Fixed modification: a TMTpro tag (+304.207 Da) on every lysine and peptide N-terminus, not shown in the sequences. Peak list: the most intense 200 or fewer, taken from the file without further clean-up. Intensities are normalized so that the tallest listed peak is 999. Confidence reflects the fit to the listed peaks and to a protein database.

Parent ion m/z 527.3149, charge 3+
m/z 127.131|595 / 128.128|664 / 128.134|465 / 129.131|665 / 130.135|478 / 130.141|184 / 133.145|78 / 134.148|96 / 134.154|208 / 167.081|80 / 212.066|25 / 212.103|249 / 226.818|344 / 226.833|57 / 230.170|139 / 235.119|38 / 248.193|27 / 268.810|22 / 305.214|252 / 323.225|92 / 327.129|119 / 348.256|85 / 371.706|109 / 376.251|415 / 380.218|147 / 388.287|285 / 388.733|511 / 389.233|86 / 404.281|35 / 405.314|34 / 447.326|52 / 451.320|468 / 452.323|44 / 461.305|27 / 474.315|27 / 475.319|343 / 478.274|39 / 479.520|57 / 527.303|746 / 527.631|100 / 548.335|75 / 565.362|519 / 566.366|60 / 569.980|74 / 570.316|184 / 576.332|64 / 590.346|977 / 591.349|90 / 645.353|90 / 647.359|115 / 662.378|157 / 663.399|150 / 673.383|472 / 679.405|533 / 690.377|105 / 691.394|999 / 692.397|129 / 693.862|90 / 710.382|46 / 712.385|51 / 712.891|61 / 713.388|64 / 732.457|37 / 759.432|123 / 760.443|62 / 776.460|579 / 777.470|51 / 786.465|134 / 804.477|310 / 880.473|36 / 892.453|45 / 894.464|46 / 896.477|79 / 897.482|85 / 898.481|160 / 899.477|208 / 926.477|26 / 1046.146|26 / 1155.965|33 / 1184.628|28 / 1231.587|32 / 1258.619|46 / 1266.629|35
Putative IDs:
* AVDTLPNNK - 0.99
Molecular formula: C57[13C]14H120N14[15N]4O21; Monoisotopic mass: 1578.9227 Da; Precursor mass error: +0.1 ppm; Backbone bonds with an ion: 8 of 8; Neutral mass: 1578.923 Da; Order not fixed by the main ion series: none
Fragment matches: 691.394 [b4], 590.346 [b3], 129.131 [tag reporter], 128.128 [tag reporter], 127.131 [tag reporter], 776.460 [y4], 679.405 [y3], 565.362 [y2], 388.733 [y4²⁺], 130.135 [tag reporter], 673.383 [b4-H2O], 451.320 [y1], 128.134 [tag reporter], 376.251 [b1], 475.319 [b2], 804.477 [b5], 305.214 [whole tag], 212.103 [PN internal], 134.154 [tag reporter], 130.141 [tag reporter], 662.378 [y3-NH3], 663.399 [a4], 380.218 [y4-NH3²⁺], 786.465 [b5-H2O], 692.397 [b4 M+1], 759.432 [y4-NH3], 134.148 [tag reporter], 591.349 [b3 M+1], 389.233 [y4²⁺ M+1], 348.256 [a1], 133.145 [tag reporter], 548.335 [y2-NH3], 566.366 [y2 M+1], 447.326 [a2], 777.470 [y4 M+1], 452.323 [y1 M+1]

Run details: The digestion used trypsin. The measurements were made on Orbitrap Fusion Lumos.